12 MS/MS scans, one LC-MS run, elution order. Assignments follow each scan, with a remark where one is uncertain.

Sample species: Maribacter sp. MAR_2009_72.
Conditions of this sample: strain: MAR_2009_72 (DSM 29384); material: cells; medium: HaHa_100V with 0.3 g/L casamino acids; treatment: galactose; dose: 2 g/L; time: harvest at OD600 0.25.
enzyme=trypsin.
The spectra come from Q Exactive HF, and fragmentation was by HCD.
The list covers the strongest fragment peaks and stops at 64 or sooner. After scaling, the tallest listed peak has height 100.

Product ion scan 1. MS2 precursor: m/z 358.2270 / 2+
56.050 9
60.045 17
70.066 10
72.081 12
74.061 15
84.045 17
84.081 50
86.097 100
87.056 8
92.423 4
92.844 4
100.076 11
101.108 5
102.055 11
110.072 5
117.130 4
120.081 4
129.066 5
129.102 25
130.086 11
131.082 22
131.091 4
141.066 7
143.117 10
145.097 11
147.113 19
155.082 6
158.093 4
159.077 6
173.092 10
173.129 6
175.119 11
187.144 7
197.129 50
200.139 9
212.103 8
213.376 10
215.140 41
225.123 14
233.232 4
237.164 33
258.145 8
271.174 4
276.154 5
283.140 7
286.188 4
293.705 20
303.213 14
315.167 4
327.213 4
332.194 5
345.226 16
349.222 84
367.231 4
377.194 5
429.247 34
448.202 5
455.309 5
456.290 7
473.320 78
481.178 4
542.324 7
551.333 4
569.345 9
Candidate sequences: unidentified

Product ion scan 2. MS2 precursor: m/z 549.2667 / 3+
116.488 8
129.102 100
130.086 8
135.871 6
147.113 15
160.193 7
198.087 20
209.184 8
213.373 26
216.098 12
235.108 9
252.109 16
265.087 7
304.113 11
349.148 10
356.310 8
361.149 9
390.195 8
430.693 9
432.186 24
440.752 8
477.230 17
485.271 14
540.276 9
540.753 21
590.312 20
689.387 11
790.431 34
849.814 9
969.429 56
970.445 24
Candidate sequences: unassigned

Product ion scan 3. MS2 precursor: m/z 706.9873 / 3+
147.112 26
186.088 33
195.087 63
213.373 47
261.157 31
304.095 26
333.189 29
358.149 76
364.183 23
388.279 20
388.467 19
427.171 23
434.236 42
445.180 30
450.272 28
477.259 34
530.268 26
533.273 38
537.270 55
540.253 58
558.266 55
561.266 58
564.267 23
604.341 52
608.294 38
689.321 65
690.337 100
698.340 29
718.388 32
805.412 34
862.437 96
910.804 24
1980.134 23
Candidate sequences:
- ANYEKEYNGGMGSNGLTSAR (90%)
Monoisotopic mass: 2117.9436 Da | Explained intensity: 23% | Bonds covered: 7 of 19 | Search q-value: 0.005
Peaks accounted for:
mz,ion
186.088,b2
333.189,y3
434.236,y4
604.341,y6
718.388,y7
805.412,y8
862.437,y9

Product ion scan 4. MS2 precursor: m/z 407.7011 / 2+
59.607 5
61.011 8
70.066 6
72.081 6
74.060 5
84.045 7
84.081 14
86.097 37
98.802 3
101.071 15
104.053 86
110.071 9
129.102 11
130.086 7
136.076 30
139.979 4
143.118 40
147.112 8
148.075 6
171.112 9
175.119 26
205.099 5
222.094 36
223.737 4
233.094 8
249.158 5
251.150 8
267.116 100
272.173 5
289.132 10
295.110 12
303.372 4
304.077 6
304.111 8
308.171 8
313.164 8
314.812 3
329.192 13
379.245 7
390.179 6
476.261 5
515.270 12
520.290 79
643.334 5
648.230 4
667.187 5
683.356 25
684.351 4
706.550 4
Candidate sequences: none found

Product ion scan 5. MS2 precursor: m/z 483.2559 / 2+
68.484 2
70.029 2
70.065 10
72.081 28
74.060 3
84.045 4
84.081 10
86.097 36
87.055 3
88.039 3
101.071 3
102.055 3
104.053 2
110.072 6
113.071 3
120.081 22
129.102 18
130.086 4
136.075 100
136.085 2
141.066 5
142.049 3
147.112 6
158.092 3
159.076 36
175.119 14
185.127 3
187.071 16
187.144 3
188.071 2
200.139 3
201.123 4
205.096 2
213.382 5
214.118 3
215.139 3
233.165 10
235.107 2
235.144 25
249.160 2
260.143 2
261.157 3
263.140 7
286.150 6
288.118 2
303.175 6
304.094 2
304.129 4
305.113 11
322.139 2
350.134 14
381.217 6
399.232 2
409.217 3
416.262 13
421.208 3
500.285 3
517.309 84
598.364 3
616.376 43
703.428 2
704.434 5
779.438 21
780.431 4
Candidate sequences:
- GEYVTGLAR (30%)
- GEYTVGLAR (15%)
The order of two neighbouring residues is in doubt.
Peaks accounted for, assuming the first:
mz,ion
72.081,Imm-V
74.060,Imm-T
84.045,Imm-E-H2O
86.097,Imm-L/I
102.055,Imm-E
136.075,Imm-Y
158.092,y1-NH3
159.076,a2
175.119,y1
185.127,internal-LA
187.071,b2
201.123,internal-VT
235.144,internal-YV-CO
263.140,internal-YV
322.139,a3
350.134,b3
381.217,y7-H2O++
399.232,y4-NH3
416.262,y4
421.208,internal-YVTG
500.285,y5-NH3
517.309,y5
598.364,y6-H2O
616.376,y6
779.438,y7

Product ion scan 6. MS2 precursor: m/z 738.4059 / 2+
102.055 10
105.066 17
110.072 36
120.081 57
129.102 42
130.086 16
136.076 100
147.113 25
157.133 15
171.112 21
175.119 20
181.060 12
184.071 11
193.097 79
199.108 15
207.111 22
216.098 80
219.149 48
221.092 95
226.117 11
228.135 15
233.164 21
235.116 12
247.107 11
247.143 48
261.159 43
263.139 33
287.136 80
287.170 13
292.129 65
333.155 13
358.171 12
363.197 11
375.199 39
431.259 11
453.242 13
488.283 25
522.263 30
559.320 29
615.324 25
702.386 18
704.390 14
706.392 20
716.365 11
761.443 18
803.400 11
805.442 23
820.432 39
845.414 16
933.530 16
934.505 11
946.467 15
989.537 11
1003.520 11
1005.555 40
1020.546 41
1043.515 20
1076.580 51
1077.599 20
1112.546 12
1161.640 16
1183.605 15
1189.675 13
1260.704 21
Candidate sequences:
- GSGLGVSITSSVNIGK (90%)
Monoisotopic mass: 1474.7991 Da | Explained intensity: 12% | Bonds covered: 6 of 15 | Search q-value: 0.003
Peaks accounted for:
mz,ion
129.102,y1-H2O
130.086,y1-NH3
147.113,y1
184.071,b3-H2O
431.259,y4
453.242,b6-H2O
704.390,y7
805.442,y8
1005.555,y10
1161.640,y12
Probably mixed in: GYAYSINFALNNK (2+, m/z 737.87): b2 221.092, b3 292.129, y3 375.199, y4 488.283, y5 559.320, y7 820.432, y9 1020.546, y10 1183.605

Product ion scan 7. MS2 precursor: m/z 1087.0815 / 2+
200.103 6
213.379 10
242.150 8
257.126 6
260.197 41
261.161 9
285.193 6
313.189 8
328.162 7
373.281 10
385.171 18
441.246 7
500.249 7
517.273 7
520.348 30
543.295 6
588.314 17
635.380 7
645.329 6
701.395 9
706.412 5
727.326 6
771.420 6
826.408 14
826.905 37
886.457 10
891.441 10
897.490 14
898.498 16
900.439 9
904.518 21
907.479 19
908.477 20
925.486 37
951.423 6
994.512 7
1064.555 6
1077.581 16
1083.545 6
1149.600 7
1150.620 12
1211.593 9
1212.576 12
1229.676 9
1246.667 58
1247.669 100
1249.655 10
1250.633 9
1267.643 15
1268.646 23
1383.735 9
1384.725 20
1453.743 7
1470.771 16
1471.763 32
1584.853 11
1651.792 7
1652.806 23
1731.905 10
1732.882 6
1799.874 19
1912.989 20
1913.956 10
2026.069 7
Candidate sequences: none found

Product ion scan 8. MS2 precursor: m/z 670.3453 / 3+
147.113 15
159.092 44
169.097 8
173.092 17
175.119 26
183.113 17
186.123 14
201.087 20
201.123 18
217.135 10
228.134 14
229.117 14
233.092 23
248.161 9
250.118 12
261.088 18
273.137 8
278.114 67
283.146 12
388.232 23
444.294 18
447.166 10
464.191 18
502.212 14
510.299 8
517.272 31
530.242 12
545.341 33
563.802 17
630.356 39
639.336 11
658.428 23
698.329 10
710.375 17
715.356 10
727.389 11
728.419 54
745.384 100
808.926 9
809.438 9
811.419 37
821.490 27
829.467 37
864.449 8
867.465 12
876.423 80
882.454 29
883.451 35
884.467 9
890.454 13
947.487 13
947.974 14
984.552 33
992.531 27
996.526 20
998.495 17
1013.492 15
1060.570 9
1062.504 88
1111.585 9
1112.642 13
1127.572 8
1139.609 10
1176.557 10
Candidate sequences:
- GKPFGPMPALMATAEYVTK (99%)
Monoisotopic mass: 2008.0162 Da | Explained intensity: 19% | Bonds covered: 11 of 18 | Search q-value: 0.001
Peaks accounted for:
mz,ion
147.113,y1
169.097,b2-NH3
186.123,b2
248.161,y2
510.299,y4
563.802,y10++
639.336,y5
698.329,b7-NH3
710.375,y6
715.356,b7
811.419,y7
864.449,y8-H2O
882.454,y8
883.451,b9
996.526,b10
1013.492,y9
1127.572,b11
Probably mixed in: YNWMDIEAAAR (2+, m/z 670.31): y1 175.119, b2 278.114, y4 388.232, b3 464.191, y5 517.272, y6 630.356, y7 745.384, y8 876.423, y9 1062.504

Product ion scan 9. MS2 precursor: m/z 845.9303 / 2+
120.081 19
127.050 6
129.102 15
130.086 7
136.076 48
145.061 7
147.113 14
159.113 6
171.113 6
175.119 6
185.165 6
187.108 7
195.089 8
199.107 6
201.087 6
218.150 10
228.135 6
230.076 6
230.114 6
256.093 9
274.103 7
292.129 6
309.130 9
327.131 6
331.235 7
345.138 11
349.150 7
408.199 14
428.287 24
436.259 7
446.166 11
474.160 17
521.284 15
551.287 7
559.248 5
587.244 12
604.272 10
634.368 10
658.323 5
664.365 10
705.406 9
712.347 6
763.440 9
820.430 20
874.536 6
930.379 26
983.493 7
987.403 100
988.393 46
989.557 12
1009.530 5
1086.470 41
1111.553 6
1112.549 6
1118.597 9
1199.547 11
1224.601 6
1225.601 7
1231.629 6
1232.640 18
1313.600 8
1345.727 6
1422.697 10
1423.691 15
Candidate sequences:
- SVLENSEEDFIPLAK (85%)
Monoisotopic mass: 1689.8461 Da | Explained intensity: 14% | Bonds covered: 5 of 14 | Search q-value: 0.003
Peaks accounted for:
mz,ion
120.081,Imm-F
129.102,y1-H2O
130.086,y1-NH3
147.113,y1
159.113,a2
187.108,b2
218.150,y2
331.235,y3
428.287,y4
Probably mixed in: GHNVILADYQPTSENMVIDFAAK (3+, m/z 845.08): b2 195.089, b3 309.130, b4 408.199, y4 436.259, b5 521.284, b6 634.368, y6 664.365, b7 705.406, y7 763.440, b8 820.430, b9 983.493, b10 1111.553, y11 1224.601, y13 1422.697

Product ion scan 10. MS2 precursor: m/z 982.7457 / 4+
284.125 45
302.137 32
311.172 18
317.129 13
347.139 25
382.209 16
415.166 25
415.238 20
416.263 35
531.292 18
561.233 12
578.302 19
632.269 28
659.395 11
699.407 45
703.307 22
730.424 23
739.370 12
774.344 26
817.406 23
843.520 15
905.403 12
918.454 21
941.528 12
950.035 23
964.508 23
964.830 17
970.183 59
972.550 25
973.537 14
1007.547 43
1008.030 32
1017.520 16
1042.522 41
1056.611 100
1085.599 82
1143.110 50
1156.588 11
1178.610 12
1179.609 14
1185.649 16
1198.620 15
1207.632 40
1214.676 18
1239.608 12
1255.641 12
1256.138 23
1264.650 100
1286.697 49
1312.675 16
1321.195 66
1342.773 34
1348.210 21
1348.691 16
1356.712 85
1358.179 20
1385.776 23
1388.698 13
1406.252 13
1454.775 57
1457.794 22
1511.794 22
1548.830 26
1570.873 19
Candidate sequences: no reliable match

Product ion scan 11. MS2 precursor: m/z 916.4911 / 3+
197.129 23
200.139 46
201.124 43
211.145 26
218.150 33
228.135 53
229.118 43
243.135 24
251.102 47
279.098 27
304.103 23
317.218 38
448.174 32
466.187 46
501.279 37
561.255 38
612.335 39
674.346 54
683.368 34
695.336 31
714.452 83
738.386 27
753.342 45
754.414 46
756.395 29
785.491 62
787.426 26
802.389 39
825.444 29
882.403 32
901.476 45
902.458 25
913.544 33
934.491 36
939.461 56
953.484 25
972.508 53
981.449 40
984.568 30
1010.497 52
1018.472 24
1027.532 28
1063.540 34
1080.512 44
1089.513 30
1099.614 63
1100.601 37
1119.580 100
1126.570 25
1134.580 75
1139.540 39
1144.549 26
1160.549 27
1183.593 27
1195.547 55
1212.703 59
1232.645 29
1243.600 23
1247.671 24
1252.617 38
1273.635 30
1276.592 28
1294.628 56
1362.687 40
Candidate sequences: unassigned

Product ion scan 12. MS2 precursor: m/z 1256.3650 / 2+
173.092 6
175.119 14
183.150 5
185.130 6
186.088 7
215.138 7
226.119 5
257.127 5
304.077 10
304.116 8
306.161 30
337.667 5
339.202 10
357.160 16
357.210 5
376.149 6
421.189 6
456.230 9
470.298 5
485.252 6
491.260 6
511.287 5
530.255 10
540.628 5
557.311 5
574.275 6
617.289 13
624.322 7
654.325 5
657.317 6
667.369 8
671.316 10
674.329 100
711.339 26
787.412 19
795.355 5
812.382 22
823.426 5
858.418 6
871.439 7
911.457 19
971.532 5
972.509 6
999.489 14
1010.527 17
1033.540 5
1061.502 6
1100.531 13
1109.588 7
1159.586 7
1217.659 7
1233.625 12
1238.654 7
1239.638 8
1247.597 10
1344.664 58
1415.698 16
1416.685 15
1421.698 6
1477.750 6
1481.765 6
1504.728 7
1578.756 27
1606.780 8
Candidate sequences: unassigned